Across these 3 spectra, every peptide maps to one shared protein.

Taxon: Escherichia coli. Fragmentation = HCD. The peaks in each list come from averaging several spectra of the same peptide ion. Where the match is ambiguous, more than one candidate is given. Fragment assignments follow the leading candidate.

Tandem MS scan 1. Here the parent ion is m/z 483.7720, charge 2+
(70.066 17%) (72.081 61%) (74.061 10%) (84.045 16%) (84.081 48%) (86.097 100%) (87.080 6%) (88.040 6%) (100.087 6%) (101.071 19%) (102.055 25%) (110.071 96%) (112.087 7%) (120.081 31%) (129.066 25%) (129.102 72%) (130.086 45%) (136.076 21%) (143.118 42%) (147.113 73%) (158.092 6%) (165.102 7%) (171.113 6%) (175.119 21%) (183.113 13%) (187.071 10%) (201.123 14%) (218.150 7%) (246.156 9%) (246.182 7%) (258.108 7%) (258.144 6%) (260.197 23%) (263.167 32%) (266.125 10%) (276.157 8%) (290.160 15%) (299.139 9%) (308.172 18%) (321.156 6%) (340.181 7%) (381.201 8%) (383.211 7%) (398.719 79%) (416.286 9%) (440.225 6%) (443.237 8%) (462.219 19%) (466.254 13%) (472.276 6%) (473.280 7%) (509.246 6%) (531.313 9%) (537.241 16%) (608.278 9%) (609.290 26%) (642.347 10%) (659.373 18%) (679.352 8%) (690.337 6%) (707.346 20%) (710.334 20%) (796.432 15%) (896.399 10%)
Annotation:
72.081	immonium V
84.045	immonium Q-NH3
84.081	immonium K-NH3
86.097	immonium L/I
88.040	immonium D
101.071	immonium Q
110.071	immonium H
129.102	y1-H2O
130.086	y1-NH3
143.118	a2
147.113	y1
171.113	b2
260.197	y2
266.125	internal HQ
290.160	b3-H2O
308.172	b3
398.719	y7 2+
416.286	y4
531.313	y5
608.278	b6
642.347	y6-NH3
659.373	y6
679.352	a7
707.346	b7
796.432	y7
ID: GIHQDGVLK
How sure: high, 99%

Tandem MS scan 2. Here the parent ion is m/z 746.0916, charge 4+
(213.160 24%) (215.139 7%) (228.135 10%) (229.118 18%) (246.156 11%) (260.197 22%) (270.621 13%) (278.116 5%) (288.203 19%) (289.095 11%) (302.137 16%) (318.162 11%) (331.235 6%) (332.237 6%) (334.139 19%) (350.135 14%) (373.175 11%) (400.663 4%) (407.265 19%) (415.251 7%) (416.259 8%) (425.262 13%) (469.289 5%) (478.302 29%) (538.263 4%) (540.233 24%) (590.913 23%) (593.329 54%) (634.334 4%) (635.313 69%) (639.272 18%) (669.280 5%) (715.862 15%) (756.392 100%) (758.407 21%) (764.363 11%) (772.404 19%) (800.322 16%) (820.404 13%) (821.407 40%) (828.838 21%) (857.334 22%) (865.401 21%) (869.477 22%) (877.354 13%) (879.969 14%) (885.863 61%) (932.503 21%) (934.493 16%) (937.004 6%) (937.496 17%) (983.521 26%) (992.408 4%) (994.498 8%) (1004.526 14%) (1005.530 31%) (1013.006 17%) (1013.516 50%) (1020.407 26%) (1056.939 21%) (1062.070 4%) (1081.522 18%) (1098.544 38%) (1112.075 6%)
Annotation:
228.135	internal NL
229.118	internal LD
260.197	y2
270.621	b4 2+
278.116	internal YN
334.139	internal DAF
350.135	internal YDA
400.663	b6 2+
407.265	y3
478.302	y4
540.233	b4
590.913	b14 3+
593.329	y5
639.272	b10 2+
669.280	b5
756.392	y6
800.322	b6
828.838	b13 2+
857.334	b7
869.477	y7
877.354	b14-NH3 2+
885.863	b14 2+
983.521	y8
992.408	a8
1020.407	b8
1056.939	b17 2+
1081.522	y9-NH3
1098.544	y9
ID: HRMDEMGYKESEYNLDNLYDAFLK
How sure: high, 99%

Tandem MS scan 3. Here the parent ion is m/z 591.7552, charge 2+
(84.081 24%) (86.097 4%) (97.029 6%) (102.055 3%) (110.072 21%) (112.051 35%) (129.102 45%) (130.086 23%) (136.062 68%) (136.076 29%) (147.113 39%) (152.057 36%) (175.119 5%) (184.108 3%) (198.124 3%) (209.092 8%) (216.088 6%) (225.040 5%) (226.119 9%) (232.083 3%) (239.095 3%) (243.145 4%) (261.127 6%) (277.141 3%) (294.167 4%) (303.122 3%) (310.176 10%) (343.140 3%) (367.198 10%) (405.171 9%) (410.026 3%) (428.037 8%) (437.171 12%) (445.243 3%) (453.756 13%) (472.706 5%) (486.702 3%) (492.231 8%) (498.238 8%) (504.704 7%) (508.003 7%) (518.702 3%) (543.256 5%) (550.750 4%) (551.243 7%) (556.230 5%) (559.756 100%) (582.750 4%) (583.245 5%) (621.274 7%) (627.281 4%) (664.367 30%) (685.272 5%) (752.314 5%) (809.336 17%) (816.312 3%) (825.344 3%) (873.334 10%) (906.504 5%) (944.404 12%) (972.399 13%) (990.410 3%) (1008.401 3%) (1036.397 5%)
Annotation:
84.081	immonium K-NH3
102.055	immonium E
110.072	immonium H
129.102	y1-H2O
130.086	y1-NH3
136.076	immonium Y
147.113	y1
277.141	b2-NH3
294.167	b2
310.176	y2
343.140	b5 2+
367.198	y3
437.171	b7 2+
492.231	b4-CH4SO
498.238	y4
518.702	b8 2+
556.230	b4
559.756	precursor-CH4SO 2+
582.750	precursor-H2O 2+
583.245	precursor-NH3 2+
621.274	b5-CH4SO
627.281	y5
685.272	b5
752.314	b6-CH4SO
809.336	b7-CH4SO
816.312	b6
825.344	y7-CH4SO
873.334	b7
972.399	b8-CH4SO
1008.401	a8
1036.397	b8
ID: HRM(+15.99)DEMGYK
How sure: high, 99%

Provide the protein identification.
2-isopropylmalate synthase (leuA, P09151).

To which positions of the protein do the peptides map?
GIHQDGVLK (298-306), HRMDEMGYK (339-347), HRMDEMGYKESEYNLDNLYDAFLK (339-362).

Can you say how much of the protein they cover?
33 of 523 residues (6%).